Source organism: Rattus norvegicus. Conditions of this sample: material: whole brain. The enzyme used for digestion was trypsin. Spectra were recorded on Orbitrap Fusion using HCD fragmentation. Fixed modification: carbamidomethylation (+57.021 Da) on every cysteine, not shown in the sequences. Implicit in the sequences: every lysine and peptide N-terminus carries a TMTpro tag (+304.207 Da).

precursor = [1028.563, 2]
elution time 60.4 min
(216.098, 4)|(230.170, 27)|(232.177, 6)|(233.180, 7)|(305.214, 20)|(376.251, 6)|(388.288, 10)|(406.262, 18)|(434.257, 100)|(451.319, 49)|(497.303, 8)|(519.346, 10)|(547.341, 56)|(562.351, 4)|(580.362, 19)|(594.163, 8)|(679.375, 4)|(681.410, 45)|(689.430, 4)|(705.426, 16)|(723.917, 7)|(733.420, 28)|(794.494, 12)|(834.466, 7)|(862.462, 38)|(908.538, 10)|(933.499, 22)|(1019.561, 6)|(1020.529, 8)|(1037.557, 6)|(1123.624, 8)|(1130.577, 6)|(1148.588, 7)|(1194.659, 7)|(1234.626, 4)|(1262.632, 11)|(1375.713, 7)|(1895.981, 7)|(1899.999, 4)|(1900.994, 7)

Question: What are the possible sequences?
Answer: ELWEASQNITEK
Confidence: confident, 99%

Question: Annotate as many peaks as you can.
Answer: 216.098 internal SQ, 305.214 tag ion, 406.262 a1, 434.257 b1, 451.319 y1, 519.346 a2, 547.341 b2, 562.351 y2-H2O, 580.362 y2, 681.410 y3, 705.426 a3, 733.420 b3, 794.494 y4, 834.466 a4, 862.462 b4, 908.538 y5, 933.499 b5, 1019.561 p-H2O²⁺, 1020.529 b6, 1123.624 y7, 1130.577 b7-H2O, 1148.588 b7, 1194.659 y8, 1262.632 b8, 1375.713 b9

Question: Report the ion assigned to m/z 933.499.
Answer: m/z 933.499 is identified as b5, representing the first 5 residues (ELWEA), charge 1+.

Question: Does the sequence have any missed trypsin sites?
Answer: Zero missed sites.